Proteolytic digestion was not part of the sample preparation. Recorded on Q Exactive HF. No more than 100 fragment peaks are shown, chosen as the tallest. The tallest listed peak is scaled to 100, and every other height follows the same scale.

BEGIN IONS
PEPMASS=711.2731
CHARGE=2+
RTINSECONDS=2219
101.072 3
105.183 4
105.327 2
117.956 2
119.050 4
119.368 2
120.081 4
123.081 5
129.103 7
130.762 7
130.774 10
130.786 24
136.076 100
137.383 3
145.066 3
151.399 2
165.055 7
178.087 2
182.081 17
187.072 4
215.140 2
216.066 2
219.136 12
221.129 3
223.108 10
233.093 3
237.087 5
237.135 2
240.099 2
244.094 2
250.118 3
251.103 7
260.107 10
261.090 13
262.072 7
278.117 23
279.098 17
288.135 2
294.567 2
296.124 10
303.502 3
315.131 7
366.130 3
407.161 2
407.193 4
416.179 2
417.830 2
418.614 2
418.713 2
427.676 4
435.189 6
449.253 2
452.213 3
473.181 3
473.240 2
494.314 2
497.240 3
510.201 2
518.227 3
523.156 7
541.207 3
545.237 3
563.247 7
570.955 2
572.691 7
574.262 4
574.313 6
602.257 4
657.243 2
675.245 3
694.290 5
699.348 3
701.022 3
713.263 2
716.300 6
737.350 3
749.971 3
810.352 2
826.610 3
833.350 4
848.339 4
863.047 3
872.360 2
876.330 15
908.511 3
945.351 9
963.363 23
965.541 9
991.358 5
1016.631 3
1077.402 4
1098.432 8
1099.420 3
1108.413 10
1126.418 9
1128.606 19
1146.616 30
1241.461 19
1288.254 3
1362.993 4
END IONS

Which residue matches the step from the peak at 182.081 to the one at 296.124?
Taking the difference yields 114.043, in agreement with asparagine (N), residue mass 114.043.

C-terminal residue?
Tyrosine, i.e. Y.

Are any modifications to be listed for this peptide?
Yes: carbamidomethylation on C7.

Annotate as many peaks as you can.
y1 182.08 | y2 296.12 | b2 251.10 | b3 366.13 | b5 602.26 | b6 716.30 | b7 876.33 | b8 963.36 | b9 1126.42 | y2-17 279.10 | y10-17 1241.46 | b2-18 233.09 | b8-18 945.35 | b8-18(2+) 473.18 | b9-18 1108.41 | a2 223.11 | a5 574.26 | a7 848.34 | a9 1098.43 | imm Y 136.08

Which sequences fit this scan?
1. YSDVHNC[+57.0215]SYNY (99%)

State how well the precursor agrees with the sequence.
theoretical_mz=711.2750; error=-2.6 ppm.

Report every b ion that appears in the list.
b2, b3, b5, b6, b7, b8 and b9.

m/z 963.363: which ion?
m/z 963.363 = b8; the first 8 residues (YSDVHNCS), charge 1+.